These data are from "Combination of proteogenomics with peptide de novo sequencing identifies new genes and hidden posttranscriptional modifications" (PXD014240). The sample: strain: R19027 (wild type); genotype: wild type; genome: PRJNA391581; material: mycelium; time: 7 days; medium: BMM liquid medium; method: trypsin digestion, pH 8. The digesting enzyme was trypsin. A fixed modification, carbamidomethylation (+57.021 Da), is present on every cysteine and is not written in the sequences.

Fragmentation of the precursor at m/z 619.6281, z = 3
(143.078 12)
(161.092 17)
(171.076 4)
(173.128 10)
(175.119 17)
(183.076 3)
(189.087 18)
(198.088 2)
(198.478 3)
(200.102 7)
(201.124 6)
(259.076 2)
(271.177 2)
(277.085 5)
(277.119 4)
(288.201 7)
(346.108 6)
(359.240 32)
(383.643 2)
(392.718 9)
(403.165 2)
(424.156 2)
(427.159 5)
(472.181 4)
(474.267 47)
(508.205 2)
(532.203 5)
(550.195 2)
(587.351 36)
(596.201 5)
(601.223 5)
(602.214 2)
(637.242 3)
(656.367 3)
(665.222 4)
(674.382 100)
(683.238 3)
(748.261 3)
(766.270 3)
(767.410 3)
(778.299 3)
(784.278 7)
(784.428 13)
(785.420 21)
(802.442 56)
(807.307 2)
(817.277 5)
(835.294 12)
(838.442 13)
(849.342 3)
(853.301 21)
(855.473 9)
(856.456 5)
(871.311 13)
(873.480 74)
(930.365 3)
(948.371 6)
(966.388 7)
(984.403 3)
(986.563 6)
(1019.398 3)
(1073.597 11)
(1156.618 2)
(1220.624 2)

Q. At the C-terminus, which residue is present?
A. Residue: arginine (R).

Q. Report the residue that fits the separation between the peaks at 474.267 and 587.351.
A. Gap 113.084: leucine or isoleucine (L/I), residue mass 113.084.

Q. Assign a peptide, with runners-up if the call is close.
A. STN(deam)GFEM(ox)SLAQSLDAIR, probability 0.95

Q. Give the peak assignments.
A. 175.12 = y1+, 288.20 = y2+, 359.24 = y3+, 474.27 = y4+, 587.35 = y5+, 674.38 = y6+, 802.44 = y7+, 873.48 = y8+, 986.56 = y9+, 1073.60 = y10+, 1220.62 = y11+, 189.09 = b2+, 508.21 = b5+, 637.24 = b6+, 784.28 = b7+, 871.31 = b8+, 984.40 = b9+, 271.18 = y2-NH3+, 656.37 = y6-H2O+, 784.43 = y7-H2O+, 785.42 = y7-NH3+, 392.72 = y7-H2O++, 855.47 = y8-H2O+, 856.46 = y8-NH3+, 171.08 = b2-H2O+, 766.27 = b7-H2O+, 853.30 = b8-H2O+, 966.39 = b9-H2O+, 161.09 = a2+, 173.13 = internal SL-CO, 200.10 = internal AQ, 201.12 = internal SL, 259.08 = internal EM(ox)-H2O, 277.09 = internal EM(ox), 277.12 = internal FE, 424.16 = internal FEM(ox)

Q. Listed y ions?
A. y1, y2, y3, y4, y5, y6, y7, y8, y9, y10 and y11.